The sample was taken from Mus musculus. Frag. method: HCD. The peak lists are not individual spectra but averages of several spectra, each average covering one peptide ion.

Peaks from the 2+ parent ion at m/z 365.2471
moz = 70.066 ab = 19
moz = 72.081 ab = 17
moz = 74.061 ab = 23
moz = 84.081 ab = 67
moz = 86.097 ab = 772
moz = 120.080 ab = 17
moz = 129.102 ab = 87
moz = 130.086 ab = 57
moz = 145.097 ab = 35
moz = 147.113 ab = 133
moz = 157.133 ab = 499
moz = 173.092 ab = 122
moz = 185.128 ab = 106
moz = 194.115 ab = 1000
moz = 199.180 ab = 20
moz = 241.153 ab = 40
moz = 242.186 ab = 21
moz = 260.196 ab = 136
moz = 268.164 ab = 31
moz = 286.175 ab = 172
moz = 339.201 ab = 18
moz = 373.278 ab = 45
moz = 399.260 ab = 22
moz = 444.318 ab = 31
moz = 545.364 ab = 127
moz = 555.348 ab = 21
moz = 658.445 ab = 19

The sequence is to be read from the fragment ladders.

With a charge of 2+, the precursor at m/z 365.2471 amounts to 728.480 Da as a neutral molecule.

y-ion ladder, read starting at the C-terminus, from H2O plus a proton (19.018):
y1 147.113: +128.095 = K
y2 260.196: +113.083 = L/I
y3 373.278: +113.082 = L/I
y4 444.318: +71.040 = A
y5 545.364: +101.046 = T
End of the y ladder to MH+: 184.12 = a gap that fits A + L/I (order open)

b series, read from the N-terminus, starting from a proton (1.007):
b2 185.128: +184.121 = a gap that fits A + L/I (order open)
b3 286.175: +101.047 = T

That gives <gap 184.121>TALLK; these steps do not settle the rest. L = Leu or Ile.

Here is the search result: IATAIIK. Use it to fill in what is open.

Gap 184.121 -> IA (184.121)
The peptide's calculated mass is 728.480 Da.

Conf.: secure
Fragment ions: {"imm(T)": 74.061, "imm(K-NH3)": 84.081, "imm(L/I)": 86.097, "y1-H2O": 129.102, "y1-NH3": 130.086, "AT-CO internal": 145.097, "y1": 147.113, "a2": 157.133, "AT internal": 173.092, "b2": 185.128, "y2-H2O": 242.186, "y2": 260.196, "b3-H2O": 268.164, "b3": 286.175, "b4-H2O": 339.201, "y3": 373.278, "TAII internal": 399.260, "y4": 444.318, "y5": 545.364}